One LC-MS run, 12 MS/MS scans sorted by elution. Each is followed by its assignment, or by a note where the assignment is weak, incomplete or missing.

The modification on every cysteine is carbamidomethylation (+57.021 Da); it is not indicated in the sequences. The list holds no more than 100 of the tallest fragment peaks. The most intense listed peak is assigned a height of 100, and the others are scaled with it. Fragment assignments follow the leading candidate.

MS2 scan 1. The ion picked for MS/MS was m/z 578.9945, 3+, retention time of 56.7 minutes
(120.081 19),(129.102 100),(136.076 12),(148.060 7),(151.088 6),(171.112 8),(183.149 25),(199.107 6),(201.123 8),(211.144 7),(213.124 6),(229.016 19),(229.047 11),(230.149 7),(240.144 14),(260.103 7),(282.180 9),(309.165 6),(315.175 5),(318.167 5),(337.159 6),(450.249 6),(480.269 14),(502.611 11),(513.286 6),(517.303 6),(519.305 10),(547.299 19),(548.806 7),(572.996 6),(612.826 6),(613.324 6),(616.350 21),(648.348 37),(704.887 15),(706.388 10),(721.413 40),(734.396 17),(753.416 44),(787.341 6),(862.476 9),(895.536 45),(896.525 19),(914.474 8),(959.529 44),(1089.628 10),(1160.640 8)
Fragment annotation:
862.48  y_7
959.53  y_8
480.27  y_8^2
548.81  y_9^2
612.83  y_11^2
648.35  y_12^2
704.89  y_13^2
753.42  y_14^2
502.61  y_14^3
230.15  b_2
895.54  y_8-64
616.35  y_12-64^2
721.41  y_14-64^2
213.12  b_2-17
573.00  precursor-18^3
282.18  internal PIA
337.16  internal AAGH
547.30  internal PIAAGH
613.32  y_11^2 isotope
Possible identities:
1. KTPIAAGHPSM[Oxidation]NLLLR - 90%
Theoretical neutral mass: 1733.9611 Da

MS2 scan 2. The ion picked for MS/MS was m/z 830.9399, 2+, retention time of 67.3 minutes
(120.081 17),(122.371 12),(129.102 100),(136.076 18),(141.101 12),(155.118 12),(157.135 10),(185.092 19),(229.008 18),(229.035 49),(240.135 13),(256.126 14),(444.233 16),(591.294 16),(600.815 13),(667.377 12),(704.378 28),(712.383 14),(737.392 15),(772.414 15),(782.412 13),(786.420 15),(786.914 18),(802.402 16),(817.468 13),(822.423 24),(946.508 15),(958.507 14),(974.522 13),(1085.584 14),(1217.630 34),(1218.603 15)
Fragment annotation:
591.29  b_4
704.38  b_5
974.52  b_8
1217.63  b_10
786.42  b_14^2
240.14  b_2-18
1085.58  b_9-17
600.82  b_10-17^2
822.42  precursor-17^2
120.08  imm F
Possible identities:
1. KEWFLQAAKDPSAVA - 90%
Theoretical neutral mass: 1659.8621 Da

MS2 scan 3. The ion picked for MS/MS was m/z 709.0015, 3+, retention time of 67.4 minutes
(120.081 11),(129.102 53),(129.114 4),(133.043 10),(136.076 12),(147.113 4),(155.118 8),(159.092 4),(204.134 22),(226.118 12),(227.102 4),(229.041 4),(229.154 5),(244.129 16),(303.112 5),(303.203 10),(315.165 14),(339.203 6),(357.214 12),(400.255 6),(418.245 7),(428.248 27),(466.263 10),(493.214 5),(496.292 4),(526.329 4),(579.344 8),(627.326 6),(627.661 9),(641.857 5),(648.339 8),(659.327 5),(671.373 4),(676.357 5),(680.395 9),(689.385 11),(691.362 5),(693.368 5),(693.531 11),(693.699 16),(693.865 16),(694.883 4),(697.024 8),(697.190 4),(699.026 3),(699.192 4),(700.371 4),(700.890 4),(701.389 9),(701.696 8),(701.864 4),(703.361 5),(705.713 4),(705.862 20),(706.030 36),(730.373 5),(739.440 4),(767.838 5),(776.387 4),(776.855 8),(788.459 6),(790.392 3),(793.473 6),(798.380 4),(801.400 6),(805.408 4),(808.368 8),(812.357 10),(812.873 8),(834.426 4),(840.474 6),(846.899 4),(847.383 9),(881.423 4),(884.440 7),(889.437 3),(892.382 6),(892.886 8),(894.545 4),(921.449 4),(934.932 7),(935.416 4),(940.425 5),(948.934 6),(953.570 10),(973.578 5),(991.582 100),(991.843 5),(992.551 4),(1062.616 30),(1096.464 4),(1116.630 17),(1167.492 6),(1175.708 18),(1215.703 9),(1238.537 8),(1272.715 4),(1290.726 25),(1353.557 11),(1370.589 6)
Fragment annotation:
229.15  y_2
659.33  y_12^2
418.25  b_4
648.34  b_6
808.37  b_7
1096.46  b_9
1167.49  b_10
1238.54  b_11
1353.56  b_12
776.86  b_14^2
812.36  b_15^2
892.38  b_16^2
948.93  b_17^2
767.84  b_14-18^2
940.43  b_17-17^2
120.08  imm F
133.04  imm C(cam)
892.89  b_16^2 isotope
Possible identities:
1. KAAFTECCQAADKAACLLP - 90%
Theoretical neutral mass: 2123.9802 Da
Apparently also in the isolation window: KDIAPTLTLYVGK [z=2] - y_1 147.11, y_2 204.13, b_2 244.13, y_3 303.20, b_3 357.21, y_6 680.40, b_7 739.44, b_9 953.57, y_9 991.58, y_10 1062.62, b_10 1116.63, y_11 1175.71, b_11 1215.70, b_12 1272.72, y_12 1290.73

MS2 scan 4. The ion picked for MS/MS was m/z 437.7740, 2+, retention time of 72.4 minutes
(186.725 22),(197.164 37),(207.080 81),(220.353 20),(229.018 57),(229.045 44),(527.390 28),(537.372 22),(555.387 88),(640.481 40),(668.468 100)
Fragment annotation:
207.08  y_2
555.39  b_5
668.47  b_6
537.37  b_5-18
527.39  a_5
Possible identities:
1. KTLVLLMG - 90%
Theoretical neutral mass: 873.5358 Da

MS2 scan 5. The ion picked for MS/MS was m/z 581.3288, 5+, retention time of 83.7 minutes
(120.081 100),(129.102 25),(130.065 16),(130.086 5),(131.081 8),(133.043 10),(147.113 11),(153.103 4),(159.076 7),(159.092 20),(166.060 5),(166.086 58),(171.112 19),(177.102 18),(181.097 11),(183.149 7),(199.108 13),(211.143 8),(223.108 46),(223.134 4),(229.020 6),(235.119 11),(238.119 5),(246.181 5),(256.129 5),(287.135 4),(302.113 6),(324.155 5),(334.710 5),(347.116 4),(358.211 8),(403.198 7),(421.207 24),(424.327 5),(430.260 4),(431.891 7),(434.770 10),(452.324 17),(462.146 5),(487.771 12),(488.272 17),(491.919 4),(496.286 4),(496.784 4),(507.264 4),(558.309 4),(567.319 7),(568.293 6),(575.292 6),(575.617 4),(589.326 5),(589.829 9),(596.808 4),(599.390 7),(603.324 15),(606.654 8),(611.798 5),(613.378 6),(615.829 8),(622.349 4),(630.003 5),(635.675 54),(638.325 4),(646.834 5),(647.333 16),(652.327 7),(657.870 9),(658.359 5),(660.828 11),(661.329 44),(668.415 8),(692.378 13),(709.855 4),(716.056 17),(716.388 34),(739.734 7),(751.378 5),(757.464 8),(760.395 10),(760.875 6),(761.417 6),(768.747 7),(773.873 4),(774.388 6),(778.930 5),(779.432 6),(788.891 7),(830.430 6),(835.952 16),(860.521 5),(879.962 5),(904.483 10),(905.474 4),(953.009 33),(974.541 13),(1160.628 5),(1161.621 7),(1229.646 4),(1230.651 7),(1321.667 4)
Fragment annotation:
147.11  y_1
246.18  y_2
622.35  y_11^2
657.87  y_12^2
778.93  y_14^2
835.95  y_15^2
904.48  y_16^2
603.32  y_16^3
953.01  y_17^2
635.68  y_17^3
692.38  y_19^3
716.06  y_20^3
739.73  y_21^3
768.75  y_22^3
452.32  b_4
599.39  b_5
757.46  b_7
129.10  y_1-18
130.09  y_1-17
668.42  b_6-18
334.71  b_6-18^2
424.33  a_4
287.14  internal SAAG
358.21  internal PIF
120.08  imm F
133.04  imm C(cam)
716.39  y_20^3 isotope
779.43  y_14^2 isotope
Possible identities:
1. KIPIFSAAGLPHNEIAAQICRQAGLVK - 98%
Theoretical neutral mass: 2901.6011 Da
Apparently also in the isolation window: KRSIQFVDWCPTGF [z=3] - y_1 166.09, y_2 223.11, y_3 324.16, y_4 421.21, b_5 613.38, b_8 974.54

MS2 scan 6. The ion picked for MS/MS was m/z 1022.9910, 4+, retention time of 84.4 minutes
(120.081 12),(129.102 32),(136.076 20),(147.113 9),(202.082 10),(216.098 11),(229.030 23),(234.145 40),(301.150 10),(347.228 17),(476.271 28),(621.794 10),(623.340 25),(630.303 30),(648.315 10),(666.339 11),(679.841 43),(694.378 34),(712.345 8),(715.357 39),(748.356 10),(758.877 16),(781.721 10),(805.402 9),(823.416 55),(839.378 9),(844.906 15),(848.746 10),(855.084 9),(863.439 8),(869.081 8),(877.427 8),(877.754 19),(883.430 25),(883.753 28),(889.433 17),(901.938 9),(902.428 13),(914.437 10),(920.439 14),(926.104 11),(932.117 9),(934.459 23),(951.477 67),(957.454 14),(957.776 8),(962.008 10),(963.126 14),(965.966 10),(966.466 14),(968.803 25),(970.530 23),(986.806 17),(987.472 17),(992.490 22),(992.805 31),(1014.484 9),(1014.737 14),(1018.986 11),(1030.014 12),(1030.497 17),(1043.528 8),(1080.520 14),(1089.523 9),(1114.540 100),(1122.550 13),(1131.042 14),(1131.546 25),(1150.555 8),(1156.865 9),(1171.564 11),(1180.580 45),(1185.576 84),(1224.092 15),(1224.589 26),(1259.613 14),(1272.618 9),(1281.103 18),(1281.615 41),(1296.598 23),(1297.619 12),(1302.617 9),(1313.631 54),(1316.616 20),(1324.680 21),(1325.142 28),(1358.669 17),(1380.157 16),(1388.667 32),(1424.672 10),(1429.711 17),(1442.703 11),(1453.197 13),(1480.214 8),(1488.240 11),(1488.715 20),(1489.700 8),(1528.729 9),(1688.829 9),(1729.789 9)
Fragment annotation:
147.11  y_1
234.15  y_2
347.23  y_3
476.27  y_4
623.34  y_5
694.38  y_6
823.42  y_7
951.48  y_8
1114.54  y_9
1185.58  y_10
1313.63  y_11
1528.73  y_13
1729.79  y_15
1480.21  y_27^2
301.15  b_3
1043.53  b_8
1259.61  b_10
630.30  b_10^2
1358.67  b_11
679.84  b_11^2
1429.71  b_12
715.36  b_12^2
758.88  b_13^2
844.91  b_15^2
965.97  b_17^2
1030.01  b_18^2
1080.52  b_19^2
1131.04  b_20^2
1180.58  b_21^2
1224.09  b_22^2
1281.10  b_23^2
883.43  b_24^3
1388.67  b_25^2
926.10  b_25^3
968.80  b_26^3
992.49  b_27^3
1089.52  b_29^3
129.10  y_1-18
805.40  y_7-18
934.46  y_8-17
1296.60  y_11-17
648.32  y_11-18^2
1424.67  y_12-17
712.35  y_12-18^2
621.79  b_10-17^2
957.45  b_17-17^2
1171.56  b_21-18^2
1272.62  b_23-17^2
1380.16  b_25-17^2
202.08  internal SN
216.10  internal SQ
120.08  imm F
136.08  imm Y
966.47  b_17^2 isotope
1131.55  b_20^2 isotope
1224.59  b_22^2 isotope
1281.62  b_23^2 isotope
Possible identities:
1. KGDYFRYLSEVASGDNKQTTVSNSQQAYQEAFEISK - 99%
Theoretical neutral mass: 4087.9399 Da

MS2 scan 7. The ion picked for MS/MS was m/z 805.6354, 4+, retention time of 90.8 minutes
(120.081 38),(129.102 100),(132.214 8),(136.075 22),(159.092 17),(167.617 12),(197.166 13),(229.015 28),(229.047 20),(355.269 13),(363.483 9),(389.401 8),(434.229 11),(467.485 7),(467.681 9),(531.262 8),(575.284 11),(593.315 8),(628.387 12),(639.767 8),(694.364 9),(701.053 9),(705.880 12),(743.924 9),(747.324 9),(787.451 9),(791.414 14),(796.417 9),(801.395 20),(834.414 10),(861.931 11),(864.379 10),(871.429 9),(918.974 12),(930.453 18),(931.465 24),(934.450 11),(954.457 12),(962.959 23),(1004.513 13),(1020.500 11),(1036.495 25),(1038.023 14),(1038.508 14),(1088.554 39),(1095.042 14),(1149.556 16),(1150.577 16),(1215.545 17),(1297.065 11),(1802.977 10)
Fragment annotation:
434.23  y_4
355.27  b_3
628.39  b_5
1020.50  b_8
1149.56  b_9
575.28  b_9^2
1036.50  b_17^2
1150.58  b_19^2
801.40  precursor-17^4
120.08  imm F
136.08  imm Y
159.09  imm W
Possible identities:
1. KLISWYDNEFGYSNRVVDLM[Oxidation]AHMASKE - 45%
2. KLISWYDNEFGYSNRVVDLMAHM[Oxidation]ASKE - 40%
The site of the modification is ambiguous.

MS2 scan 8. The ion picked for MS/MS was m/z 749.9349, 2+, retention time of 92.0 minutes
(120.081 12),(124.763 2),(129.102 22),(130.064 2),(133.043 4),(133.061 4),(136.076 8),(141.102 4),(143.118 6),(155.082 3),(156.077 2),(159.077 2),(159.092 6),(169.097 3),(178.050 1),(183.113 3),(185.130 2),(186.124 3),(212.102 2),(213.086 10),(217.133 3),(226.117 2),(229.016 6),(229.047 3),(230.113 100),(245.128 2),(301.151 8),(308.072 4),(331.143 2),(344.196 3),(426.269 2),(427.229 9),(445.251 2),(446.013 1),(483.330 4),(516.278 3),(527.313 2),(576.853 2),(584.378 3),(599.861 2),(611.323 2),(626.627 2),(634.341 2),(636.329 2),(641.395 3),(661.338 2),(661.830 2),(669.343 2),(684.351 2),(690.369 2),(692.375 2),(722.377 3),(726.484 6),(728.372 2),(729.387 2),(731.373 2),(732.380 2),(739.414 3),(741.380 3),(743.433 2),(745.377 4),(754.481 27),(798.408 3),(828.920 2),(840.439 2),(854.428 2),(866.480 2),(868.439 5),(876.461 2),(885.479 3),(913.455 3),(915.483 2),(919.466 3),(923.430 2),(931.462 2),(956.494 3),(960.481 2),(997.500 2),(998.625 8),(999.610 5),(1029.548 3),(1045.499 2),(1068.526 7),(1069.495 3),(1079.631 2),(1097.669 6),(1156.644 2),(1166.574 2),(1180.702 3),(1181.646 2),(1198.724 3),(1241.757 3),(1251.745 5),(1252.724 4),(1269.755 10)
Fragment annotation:
133.06  y_1
230.11  y_2
301.15  y_3
745.38  y_7
915.48  y_9
483.33  b_5
584.38  b_6
641.40  b_7
754.48  b_8
426.27  b_9^2
1097.67  b_11
1198.72  b_12
599.86  b_12^2
1269.76  b_13
212.10  y_2-18
213.09  y_2-17
728.37  y_7-17
1180.70  b_12-18
1251.75  b_13-18
1252.72  b_13-17
726.48  a_8
1241.76  a_13
141.10  internal AP-28
159.08  internal TG
169.10  internal AP
185.13  internal AL
217.13  internal PF-28
245.13  internal PF
344.20  internal PFV
516.28  internal PFVTA
120.08  imm F
Possible identities:
1. KVAALTGLPFVTAPN - 99%
Theoretical neutral mass: 1497.8555 Da

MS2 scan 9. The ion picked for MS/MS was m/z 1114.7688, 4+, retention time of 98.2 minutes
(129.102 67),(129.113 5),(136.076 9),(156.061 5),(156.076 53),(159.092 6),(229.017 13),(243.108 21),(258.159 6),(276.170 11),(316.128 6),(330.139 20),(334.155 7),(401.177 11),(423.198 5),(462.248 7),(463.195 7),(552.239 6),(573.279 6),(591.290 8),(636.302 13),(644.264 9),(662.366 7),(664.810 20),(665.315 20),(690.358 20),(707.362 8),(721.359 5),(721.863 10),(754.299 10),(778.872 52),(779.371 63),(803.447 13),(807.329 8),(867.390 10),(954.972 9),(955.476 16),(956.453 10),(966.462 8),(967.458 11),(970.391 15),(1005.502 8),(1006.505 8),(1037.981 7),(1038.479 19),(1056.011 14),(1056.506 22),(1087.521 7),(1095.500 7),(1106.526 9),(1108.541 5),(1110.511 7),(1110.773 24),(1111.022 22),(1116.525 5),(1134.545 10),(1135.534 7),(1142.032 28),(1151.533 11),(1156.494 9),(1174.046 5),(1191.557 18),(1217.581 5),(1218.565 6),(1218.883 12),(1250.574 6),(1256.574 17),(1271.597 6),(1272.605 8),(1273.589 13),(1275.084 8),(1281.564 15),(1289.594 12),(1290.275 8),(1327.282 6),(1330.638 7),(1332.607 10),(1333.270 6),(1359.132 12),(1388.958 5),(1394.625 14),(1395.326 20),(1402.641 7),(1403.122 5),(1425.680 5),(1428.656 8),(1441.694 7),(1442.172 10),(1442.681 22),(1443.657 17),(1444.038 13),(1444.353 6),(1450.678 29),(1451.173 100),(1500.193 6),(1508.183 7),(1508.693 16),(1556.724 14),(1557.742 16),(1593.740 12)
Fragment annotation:
156.08  y_1
243.11  y_2
330.14  y_3
401.18  y_4
644.26  y_6
807.33  y_7
970.39  y_8
1156.49  y_10
1425.68  y_12
954.97  y_16^2
1056.01  y_18^2
1142.03  y_20^2
1191.56  y_21^2
1450.68  y_26^2
967.46  y_26^3
1508.18  y_27^2
1218.57  y_33^3
276.17  b_2
462.25  b_3
591.29  b_4
690.36  b_5
803.45  b_6
1005.50  b_8
1134.55  b_9
1271.60  b_10
636.30  b_10^2
664.81  b_11^2
1441.69  b_12
721.36  b_12^2
1556.72  b_13
778.87  b_13^2
956.45  b_17^2
1037.98  b_18^2
1087.52  b_19^2
1442.17  y_26-17^2
258.16  b_2-18
573.28  b_4-18
1116.53  b_9-18
1442.68  b_26-18^2
662.37  a_5
1110.51  precursor-17^4
316.13  internal WE
334.16  internal FW
423.20  internal HGID
463.20  internal FWE
129.11  imm R
136.08  imm Y
159.09  imm W
665.32  b_11^2 isotope
779.37  b_13^2 isotope
955.48  y_16^2 isotope
1006.51  b_8 isotope
1056.51  y_18^2 isotope
1272.61  b_10 isotope
1508.69  y_27^2 isotope
Possible identities:
1. KFWEVISDEHGIDPSGNYVGDSDLQLERISVYYNEASSH - 99%
Theoretical neutral mass: 4455.0568 Da

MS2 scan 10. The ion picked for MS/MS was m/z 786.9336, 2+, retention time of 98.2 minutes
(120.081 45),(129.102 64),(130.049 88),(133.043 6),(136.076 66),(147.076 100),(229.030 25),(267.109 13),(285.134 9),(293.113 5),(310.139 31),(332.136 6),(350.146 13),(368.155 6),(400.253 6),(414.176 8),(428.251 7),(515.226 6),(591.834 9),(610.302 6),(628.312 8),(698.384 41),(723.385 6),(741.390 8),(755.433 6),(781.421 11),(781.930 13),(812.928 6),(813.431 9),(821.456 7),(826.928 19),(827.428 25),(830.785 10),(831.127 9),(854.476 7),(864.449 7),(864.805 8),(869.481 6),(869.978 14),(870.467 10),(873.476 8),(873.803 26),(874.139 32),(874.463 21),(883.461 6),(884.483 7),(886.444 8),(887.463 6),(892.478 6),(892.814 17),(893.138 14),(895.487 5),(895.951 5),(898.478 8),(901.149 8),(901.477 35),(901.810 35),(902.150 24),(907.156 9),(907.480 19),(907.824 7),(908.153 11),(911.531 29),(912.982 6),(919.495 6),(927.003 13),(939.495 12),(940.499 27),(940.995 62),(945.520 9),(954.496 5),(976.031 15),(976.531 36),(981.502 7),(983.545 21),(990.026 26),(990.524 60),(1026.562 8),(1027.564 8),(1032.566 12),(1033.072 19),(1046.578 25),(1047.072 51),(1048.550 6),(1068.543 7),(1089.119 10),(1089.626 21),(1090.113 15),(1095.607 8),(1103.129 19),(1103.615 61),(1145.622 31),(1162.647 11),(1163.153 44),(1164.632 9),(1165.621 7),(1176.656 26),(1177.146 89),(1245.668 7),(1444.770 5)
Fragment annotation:
864.45  y_7
1145.62  y_10
1444.77  y_13
428.25  b_4
1068.54  b_10-17
400.25  a_4
120.08  imm F
Possible identities:
1. KEGIPALDNFLDKL - 90%
Theoretical neutral mass: 1571.8559 Da

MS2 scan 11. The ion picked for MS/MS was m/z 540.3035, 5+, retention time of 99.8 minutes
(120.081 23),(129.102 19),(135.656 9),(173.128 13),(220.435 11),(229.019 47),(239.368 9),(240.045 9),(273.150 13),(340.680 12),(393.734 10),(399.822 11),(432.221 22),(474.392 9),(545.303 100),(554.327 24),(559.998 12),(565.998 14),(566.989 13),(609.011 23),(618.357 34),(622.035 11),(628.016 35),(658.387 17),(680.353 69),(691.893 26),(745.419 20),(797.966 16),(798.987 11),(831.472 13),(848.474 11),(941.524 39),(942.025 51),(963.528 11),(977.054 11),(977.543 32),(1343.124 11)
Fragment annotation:
432.22  y_3
545.30  y_4
658.39  y_5
745.42  y_6
797.97  b_14^2
566.00  b_15^3
609.01  b_16^3
941.52  b_17^2
628.02  b_17^3
942.03  b_17^2 isotope
Possible identities:
1. KEGRLEESVALRIITEGASILRQE - 90%
Theoretical neutral mass: 2696.4821 Da

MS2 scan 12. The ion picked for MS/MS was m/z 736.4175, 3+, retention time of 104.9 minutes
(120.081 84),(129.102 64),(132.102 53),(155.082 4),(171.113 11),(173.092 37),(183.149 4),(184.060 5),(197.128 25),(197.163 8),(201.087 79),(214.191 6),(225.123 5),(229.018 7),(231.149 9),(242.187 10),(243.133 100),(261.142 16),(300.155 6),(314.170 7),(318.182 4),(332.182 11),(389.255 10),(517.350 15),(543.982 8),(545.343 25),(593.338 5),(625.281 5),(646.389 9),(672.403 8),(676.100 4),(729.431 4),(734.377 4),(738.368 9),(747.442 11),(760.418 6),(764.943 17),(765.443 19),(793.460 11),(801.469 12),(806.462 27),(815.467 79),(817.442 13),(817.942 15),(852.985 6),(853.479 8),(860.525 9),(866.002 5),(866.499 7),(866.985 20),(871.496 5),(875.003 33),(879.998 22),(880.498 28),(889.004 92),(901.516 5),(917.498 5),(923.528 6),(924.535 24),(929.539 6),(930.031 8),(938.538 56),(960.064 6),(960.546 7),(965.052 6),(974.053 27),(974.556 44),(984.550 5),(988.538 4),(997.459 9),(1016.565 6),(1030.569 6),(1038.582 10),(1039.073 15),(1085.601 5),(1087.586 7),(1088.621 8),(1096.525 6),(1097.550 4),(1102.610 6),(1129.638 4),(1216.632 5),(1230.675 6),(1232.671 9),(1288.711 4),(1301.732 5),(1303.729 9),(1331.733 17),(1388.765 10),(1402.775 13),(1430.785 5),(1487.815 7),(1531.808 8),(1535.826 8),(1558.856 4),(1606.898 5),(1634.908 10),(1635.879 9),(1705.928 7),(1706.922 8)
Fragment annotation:
132.10  y_1
261.14  y_2
332.18  y_3
242.19  b_2
389.26  b_3
545.34  b_5
646.39  b_6
747.44  b_7
860.53  b_8
1088.62  b_10
672.40  b_12^2
764.94  b_14^2
815.47  b_15^2
889.00  b_16^2
938.54  b_17^2
974.05  b_18^2
1038.58  b_19^2
243.13  y_2-18
314.17  y_3-18
729.43  b_7-18
806.46  b_15-18^2
880.00  b_16-18^2
880.50  b_16-17^2
929.54  b_17-18^2
930.03  b_17-17^2
965.05  b_18-18^2
214.19  a_2
517.35  a_5
171.11  internal VA
173.09  internal AE-28
201.09  internal AE
300.16  internal VAE
318.18  internal IFG
120.08  imm F
765.44  b_14^2 isotope
974.56  b_18^2 isotope
Possible identities:
1. KIFGVTTLDIVRANTFVAEL - 99%
Theoretical neutral mass: 2206.2362 Da

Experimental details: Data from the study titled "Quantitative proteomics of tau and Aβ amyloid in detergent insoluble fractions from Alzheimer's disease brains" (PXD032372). The sample comes from Homo sapiens. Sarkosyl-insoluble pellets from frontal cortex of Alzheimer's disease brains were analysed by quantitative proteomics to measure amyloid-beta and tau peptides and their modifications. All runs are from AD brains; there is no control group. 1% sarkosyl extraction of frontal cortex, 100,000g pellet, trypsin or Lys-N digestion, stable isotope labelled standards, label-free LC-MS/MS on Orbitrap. Sample conditions: material: frontal cortex; clinical group: Alzheimer's disease. enzyme=Lys-N. Run on Orbitrap Eclipse, fragmented with HCD.